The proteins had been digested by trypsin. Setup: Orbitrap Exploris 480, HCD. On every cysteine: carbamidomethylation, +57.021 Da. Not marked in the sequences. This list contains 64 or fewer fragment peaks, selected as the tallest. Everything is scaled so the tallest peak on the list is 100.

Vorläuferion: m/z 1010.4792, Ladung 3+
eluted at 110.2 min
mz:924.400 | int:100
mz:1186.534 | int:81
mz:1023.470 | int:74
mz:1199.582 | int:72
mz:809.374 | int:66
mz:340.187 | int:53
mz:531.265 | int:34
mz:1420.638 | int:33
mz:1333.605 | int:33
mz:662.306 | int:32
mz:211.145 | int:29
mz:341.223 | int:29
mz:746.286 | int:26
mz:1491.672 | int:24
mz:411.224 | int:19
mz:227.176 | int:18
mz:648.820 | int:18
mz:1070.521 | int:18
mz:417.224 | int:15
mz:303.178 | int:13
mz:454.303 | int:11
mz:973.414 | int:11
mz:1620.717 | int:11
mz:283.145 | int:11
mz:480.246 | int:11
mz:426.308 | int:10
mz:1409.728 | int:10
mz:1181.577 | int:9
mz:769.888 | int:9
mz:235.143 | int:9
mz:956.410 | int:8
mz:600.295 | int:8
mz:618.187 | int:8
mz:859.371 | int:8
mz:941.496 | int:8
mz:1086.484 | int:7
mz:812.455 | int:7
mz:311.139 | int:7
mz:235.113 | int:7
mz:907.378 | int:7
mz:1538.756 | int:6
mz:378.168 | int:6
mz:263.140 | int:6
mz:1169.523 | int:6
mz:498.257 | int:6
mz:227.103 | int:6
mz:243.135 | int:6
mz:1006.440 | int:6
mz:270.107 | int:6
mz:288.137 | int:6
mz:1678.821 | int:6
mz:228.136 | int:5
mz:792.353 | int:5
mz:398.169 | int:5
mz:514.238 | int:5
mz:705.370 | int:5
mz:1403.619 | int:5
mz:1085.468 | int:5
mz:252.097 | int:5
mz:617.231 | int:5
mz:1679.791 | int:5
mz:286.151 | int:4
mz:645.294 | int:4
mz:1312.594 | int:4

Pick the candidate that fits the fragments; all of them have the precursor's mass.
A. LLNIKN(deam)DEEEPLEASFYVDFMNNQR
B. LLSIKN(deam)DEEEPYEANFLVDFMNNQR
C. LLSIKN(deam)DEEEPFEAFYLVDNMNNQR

A fits best. Compare the matched b and y ions: 24 for A, 8 for B and 5 for C.

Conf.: 0.95
Peak identities:
303.178 y2 +QR
417.224 y3 +N
531.265 y4 +N
662.306 y5 +M
809.374 y6 +F
924.400 y7 +D
1023.470 y8 +V
1186.534 y9 +Y
1333.605 y10 +F
1420.638 y11 +S
1491.672 y12 +A
1620.717 y13 +E
227.176 b2 +LL
341.223 b3 +N
454.303 b4 +I
812.455 b7 +KN(deam)D
941.496 b8 +E
1199.582 b10 +EE
600.295 b10^2
648.820 b11^2 +P
1409.728 b12 +L
705.370 b12^2
1538.756 b13 +E
769.888 b13^2
286.151 y2-17
514.238 y4-17
792.353 y6-17
907.378 y7-17
1006.440 y8-17
1403.619 y11-17
1181.577 b10-18
1678.821 b15-18
1679.791 b15-17
426.308 a4
211.145 internal PL
227.103 internal EP
228.136 internal LN
235.143 internal YV-28
243.135 internal LE
263.140 internal YV
283.145 internal FY-28
311.139 internal FY
340.187 internal EPL
378.168 internal YVD
398.169 internal SFY
411.224 internal PLEA
498.257 internal PLEAS